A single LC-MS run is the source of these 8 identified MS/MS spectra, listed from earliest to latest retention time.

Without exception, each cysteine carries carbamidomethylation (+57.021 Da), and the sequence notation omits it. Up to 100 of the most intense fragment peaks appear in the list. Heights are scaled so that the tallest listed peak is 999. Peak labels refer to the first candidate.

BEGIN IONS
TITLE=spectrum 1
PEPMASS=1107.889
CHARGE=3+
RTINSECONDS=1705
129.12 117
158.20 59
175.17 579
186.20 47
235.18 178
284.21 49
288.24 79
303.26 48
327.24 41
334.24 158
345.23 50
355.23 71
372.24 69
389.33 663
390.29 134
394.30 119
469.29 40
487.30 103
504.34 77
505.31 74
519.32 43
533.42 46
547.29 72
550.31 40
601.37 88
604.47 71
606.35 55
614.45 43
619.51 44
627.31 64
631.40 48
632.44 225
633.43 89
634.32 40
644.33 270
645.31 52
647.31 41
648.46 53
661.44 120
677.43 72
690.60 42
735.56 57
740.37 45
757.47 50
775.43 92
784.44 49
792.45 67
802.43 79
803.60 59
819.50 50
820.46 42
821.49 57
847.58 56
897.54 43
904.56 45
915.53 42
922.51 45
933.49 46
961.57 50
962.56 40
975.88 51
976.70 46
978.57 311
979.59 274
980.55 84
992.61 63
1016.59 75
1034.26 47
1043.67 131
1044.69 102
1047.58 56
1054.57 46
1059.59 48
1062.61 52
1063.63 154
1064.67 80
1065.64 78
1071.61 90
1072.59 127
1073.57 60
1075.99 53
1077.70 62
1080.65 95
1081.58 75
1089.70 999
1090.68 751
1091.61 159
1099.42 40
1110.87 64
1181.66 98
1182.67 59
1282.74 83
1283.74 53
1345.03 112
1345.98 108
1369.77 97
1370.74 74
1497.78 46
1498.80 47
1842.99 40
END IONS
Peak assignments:
y1 +R 175.17
y3 +AG 303.26
y5 +SE 519.32
y6 +S 606.35
y8 +SQ 821.49
y9 +T 922.51
y10 +G 979.59
y11 +T 1080.65
y12 +T 1181.66
y13 +T 1282.74
y14 +S 1369.77
y15 +Q 1497.78
y28 2+ 1345.03
b5 533.42
b6 +V 632.44
b14 2+ 690.60
b18 2+ 847.58
y1-NH3 158.20
y9-H2O 904.56
y10-H2O 961.57
y11-H2O 1062.61
y11-NH3 1063.63
b6-H2O 614.45
a6 604.47
b6 M+1 633.43
y10 M+1 980.55
y11-NH3 M+1 1064.67
y11 M+1 1081.58
y12 M+1 1182.67
y13 M+1 1283.74
y14 M+1 1370.74
y15 M+1 1498.80
Top hit: LGKPHVPPAKPADAVGASEQSTTTGTSQSSEAGR selected as M+2
P(correct): 0.90
Lower-ranked matches: LGKPHVPPAKPADAVGASEQ(+0.98)STTTGTSQSSEAGR selected as M+1 (0.05)
The extra dalton could be deamidation or an isotope peak.
Order taken from the database: L1-H5, P7-A14, V15-S18, S27-Q28, S30-E31, A32-G33

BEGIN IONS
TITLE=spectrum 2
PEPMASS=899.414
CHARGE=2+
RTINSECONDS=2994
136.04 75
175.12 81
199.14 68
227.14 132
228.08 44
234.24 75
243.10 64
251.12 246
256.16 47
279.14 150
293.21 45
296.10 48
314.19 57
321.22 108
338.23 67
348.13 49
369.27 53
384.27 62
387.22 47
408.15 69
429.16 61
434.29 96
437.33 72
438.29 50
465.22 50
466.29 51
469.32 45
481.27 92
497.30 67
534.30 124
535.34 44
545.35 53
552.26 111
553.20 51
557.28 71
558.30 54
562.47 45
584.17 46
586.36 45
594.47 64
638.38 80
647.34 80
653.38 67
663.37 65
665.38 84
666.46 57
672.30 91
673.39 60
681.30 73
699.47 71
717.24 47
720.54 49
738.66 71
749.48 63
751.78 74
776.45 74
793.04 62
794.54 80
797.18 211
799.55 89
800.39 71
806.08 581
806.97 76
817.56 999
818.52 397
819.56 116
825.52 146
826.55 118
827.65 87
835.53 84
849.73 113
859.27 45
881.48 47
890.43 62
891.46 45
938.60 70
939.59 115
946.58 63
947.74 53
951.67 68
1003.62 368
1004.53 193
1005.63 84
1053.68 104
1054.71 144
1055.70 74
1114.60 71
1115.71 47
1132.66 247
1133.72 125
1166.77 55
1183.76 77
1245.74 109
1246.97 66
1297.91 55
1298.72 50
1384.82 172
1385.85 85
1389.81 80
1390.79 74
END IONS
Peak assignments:
y2 +SK 234.24
y3 +S 321.22
y4 +L 434.29
y5 +Q 562.47
y6 +T 663.37
y7 +G 720.54
y8 +P 817.56
y9 +E 946.58
y10 +G 1003.62
y11 +E 1132.66
y12 +L 1245.74
y14 +GS 1389.81
b2 +DY 279.14
b3 +E 408.15
b4 +G 465.22
b5 +S 552.26
b6 +L 665.38
b7 +E 794.54
y5-NH3 545.35
y8-H2O 799.55
y11-H2O 1114.60
b5-H2O 534.30
b6-H2O 647.34
b7-H2O 776.45
a2 251.12
a4 437.33
b5-H2O M+1 535.34
b5 M+1 553.20
y8 M+1 818.52
y10 M+1 1004.53
y11-H2O M+1 1115.71
y11 M+1 1133.72
y14 M+1 1390.79
Top hit: DYEGSLEGEPGTQLSSK selected as M+1
P(correct): 0.99
Order taken from the database: D1-Y2, S16-K17

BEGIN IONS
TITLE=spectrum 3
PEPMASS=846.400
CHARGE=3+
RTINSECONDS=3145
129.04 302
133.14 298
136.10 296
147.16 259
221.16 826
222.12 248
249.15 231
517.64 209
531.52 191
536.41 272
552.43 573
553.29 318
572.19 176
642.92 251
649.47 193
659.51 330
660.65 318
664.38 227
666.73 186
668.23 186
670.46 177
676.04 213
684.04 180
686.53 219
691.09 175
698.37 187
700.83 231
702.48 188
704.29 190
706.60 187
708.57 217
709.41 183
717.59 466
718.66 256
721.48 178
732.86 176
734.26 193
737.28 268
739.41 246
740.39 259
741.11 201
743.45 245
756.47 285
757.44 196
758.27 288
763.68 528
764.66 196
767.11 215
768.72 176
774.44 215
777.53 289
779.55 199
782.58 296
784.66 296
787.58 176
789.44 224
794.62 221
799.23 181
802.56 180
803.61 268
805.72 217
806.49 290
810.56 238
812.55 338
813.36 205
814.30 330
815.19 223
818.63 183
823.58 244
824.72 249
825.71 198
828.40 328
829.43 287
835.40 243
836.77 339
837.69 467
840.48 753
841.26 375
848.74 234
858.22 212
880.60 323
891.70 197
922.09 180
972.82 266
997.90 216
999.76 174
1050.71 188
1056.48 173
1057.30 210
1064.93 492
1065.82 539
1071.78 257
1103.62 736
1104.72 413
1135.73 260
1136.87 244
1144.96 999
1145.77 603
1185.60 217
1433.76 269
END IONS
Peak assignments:
y1 +K 147.16
y4 +ELF 536.41
y5 +K 664.38
y6 +L 777.53
y9 +PND 1103.62
y9 2+ 552.43
y14 3+ 572.19
y18 2+ 1064.93
y19 2+ +C 1144.96
y19 3+ 763.68
y20 3+ +F 812.55
b2 +TF 249.15
b12 1433.76
b12 2+ 717.59
b15 2+ +PND 880.60
b18 2+ +LKE 1065.82
y1-H2O 129.04
a2 221.16
precursor-H2O 3+ 840.48
y9 M+1 1104.72
Top hit: TFCNATQHKDDDPNDLKELFK selected as M+1
P(correct): 0.85
Lower-ranked matches: TFCNATQHKDDDPN(+0.98)DLKELFK (0.10)
The extra dalton could be deamidation or an isotope peak.
Order taken from the database: N4-Q7, H8-D12, P13-D15, L19-F20

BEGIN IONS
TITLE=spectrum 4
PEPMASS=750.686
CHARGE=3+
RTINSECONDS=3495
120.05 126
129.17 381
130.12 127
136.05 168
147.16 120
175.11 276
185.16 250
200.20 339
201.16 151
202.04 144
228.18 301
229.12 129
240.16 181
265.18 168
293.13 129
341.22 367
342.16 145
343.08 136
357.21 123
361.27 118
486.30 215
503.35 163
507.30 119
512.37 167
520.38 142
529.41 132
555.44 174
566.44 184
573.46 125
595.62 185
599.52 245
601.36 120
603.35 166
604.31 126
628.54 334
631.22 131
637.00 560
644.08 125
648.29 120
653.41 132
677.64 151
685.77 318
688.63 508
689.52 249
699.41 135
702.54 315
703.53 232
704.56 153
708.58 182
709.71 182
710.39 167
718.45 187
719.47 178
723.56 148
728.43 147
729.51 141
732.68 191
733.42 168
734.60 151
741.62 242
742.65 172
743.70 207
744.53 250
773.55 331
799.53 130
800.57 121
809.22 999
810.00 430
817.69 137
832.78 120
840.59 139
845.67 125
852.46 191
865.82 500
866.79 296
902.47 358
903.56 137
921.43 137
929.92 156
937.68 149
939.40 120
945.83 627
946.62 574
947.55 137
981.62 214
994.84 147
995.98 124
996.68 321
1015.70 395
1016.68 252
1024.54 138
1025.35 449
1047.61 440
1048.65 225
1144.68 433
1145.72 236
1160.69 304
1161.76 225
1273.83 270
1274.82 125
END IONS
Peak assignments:
y1 +R 175.11
y12 2+ 595.62
y13 2+ +W 688.63
y16 2+ +ILQ 865.82
y17 2+ +C 945.83
y19 2+ +GT 1024.54
b5 520.38
b7-H2O 728.43
y15 2+ or b16 2+ 809.22
precursor-H2O 3+ 744.53
Top hit: SNGTCILQWTAAEGGAGREDR selected as M+1
P(correct): 0.99
Order taken from the database: S1-N2, G3-T4, I6-Q8, T10-D20

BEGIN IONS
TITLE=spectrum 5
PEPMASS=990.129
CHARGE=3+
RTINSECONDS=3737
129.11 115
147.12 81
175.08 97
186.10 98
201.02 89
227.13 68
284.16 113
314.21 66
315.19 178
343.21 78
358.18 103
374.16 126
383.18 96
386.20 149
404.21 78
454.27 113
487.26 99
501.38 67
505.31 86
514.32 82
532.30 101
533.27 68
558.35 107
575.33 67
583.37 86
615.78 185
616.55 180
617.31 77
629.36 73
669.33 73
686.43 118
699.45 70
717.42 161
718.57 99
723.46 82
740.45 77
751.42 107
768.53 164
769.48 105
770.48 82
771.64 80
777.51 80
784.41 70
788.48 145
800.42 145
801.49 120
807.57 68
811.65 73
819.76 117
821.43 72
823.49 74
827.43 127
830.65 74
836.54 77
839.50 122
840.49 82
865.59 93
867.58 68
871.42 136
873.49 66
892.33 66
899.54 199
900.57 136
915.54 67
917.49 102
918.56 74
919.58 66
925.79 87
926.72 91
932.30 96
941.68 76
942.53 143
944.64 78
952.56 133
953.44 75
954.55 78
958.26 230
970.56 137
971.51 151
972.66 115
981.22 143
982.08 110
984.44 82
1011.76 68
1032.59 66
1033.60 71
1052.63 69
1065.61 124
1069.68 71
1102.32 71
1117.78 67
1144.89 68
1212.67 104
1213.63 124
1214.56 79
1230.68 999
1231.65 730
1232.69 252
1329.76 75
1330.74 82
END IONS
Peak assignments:
y1 +K 147.12
y4 +DAA 404.21
y5 +Q 532.30
y7 +GQ 717.42
y8 +A 788.48
y9 +E 917.49
y10 +D 1032.59
y12 +PT 1230.68
y13 +V 1329.76
b3 +AEN 315.19
b7 669.33
b8 +V 768.53
b9 +A 839.50
b11 +PE 1065.61
y5-H2O 514.32
y9-H2O 899.54
y12-NH3 1213.63
b8-NH3 751.42
b9-H2O 821.43
a8 740.45
b4 or y4-H2O 386.20
b12 or y12-H2O 1212.67
b8 M+1 769.48
b9 M+1 840.49
y9-H2O M+1 900.57
y12-NH3 M+1 1214.56
y12 M+1 1231.65
Top hit: AENAPDAVAPEM(+15.99)LAQNVPTDEAGQQDAAK selected as M+1
P(correct): 0.98
Order taken from the database: A1-N3, A4-A7, P10-E11, M12-N16, P18-T19, G23-Q24, D26-A28

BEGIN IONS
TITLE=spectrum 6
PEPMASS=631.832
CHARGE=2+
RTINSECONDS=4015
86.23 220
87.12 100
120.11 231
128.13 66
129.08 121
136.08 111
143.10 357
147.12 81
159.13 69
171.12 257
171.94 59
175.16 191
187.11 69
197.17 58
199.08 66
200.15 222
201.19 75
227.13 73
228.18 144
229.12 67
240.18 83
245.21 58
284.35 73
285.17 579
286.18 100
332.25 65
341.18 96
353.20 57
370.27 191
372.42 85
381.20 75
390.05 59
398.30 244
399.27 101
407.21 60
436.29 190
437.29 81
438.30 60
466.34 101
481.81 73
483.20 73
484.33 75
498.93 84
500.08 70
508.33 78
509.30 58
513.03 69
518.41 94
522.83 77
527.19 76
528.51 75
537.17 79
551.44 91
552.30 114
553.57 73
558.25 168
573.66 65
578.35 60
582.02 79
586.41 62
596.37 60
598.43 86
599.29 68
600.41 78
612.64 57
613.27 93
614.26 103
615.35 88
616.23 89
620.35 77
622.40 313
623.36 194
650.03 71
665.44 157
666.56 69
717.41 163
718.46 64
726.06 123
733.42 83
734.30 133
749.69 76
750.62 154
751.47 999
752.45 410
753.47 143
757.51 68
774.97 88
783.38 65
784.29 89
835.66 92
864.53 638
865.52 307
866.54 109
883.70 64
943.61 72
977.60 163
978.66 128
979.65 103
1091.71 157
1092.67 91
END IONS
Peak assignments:
y1 +R 175.16
y3 +NF 436.29
y4 +D 551.44
y6 +EA 751.47
y7 +I 864.53
y8 +L 977.60
y9 +N 1091.71
b2 +GI 171.12
b3 +N 285.17
b4 +L 398.30
y6-H2O 733.42
b4-NH3 381.20
a2 143.10
a4 370.27
immonium L/I 86.23
immonium F 120.11
y6 M+1 752.45
y7 M+1 865.52
y8 M+1 978.66
y9 M+1 1092.67
Top hit: GINLIEADNFR selected as M+1
P(correct): 0.99
Order taken from the database: G1-I2, E6-A7, N9-F10

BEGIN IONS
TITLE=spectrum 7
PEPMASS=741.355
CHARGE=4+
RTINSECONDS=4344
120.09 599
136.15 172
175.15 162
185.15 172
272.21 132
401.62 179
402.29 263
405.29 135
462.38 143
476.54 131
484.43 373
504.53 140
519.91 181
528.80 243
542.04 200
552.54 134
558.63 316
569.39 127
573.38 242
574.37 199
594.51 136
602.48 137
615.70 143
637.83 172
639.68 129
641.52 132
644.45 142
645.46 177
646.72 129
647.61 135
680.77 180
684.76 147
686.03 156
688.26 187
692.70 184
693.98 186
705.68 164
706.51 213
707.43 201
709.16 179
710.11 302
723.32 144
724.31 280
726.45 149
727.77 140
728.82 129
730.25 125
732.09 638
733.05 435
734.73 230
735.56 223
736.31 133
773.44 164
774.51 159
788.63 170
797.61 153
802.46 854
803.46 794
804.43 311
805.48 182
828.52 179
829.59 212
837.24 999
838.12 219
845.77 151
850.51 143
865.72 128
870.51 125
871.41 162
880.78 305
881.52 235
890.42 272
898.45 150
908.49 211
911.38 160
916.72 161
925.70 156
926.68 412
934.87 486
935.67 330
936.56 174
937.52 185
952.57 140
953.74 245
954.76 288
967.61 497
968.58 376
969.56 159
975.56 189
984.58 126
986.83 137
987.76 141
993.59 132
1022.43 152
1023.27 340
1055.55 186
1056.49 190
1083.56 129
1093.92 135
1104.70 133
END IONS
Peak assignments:
y1 +R 175.15
y2 +P 272.21
y7 773.44
y8 +P 870.51
y9 +P 967.61
y9 2+ 484.43
y10 +H 1104.70
y14 2+ 732.09
y15 2+ +I 788.63
y16 2+ +P 837.24
y16 3+ 558.63
y17 2+ +S 880.78
b7 724.31
b9 +PS 908.49
b10 +F 1055.55
b12 2+ +FS 645.46
b13 2+ +P 693.98
immonium F 120.09
y9 M+1 968.58
Top hit: GGIHDEDPSFFSPISTAVHPPVGGCQPR selected as M+1
P(correct): 0.99
Order taken from the database: G1-D7, P8-S9, S15-V18, V22-Q26

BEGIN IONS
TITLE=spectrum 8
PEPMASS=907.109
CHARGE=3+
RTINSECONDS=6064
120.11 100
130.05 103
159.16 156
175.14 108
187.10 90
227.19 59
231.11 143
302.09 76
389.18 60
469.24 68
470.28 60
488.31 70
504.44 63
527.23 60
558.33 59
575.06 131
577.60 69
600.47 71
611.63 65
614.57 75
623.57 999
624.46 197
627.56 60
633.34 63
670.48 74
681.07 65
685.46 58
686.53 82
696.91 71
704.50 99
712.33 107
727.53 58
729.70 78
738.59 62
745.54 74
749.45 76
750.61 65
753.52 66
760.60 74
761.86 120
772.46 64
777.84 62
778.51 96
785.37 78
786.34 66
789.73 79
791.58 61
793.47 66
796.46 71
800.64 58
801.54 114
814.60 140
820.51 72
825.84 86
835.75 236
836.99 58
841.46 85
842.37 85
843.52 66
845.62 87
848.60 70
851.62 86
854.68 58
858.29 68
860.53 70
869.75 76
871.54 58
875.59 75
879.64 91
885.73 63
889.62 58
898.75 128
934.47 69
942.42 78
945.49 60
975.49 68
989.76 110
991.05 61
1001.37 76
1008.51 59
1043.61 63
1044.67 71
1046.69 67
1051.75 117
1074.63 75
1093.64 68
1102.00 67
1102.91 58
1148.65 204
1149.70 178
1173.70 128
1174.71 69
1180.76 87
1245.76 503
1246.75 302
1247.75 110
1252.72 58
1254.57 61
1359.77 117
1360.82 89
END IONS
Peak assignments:
y1 +R 175.14
y4 +AEE 504.44
y6 +TV 704.50
y7 +F 851.62
y9 +SL 1051.75
y10 +P 1148.65
y10 2+ 575.06
y11 +P 1245.76
y11 2+ 623.57
b2 +TE 231.11
b4 +AS 389.18
b7 +PLL 712.33
b8 +E 841.46
b11 +M(+15.99)NA 1173.70
y6-H2O 686.53
y12 or b12 1359.77
immonium F 120.11
immonium W 159.16
y10 M+1 1149.70
b11 M+1 1174.71
y11 M+1 1246.75
Top hit: TEASPLLEM(+15.99)NAWNPPSLFTVAEER selected as M+1
P(correct): 0.98
Order taken from the database: T1-E2, A3-S4, P5-L7, M9-A11, W12-N13, S16-L17, T19-V20, A21-E23

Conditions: The analysed material came from Toxoplasma gondii. Protease: trypsin. The mass spectrometer used for acquisition was Orbitrap Eclipse. Fragment m/z values are accurate only to about 0.5.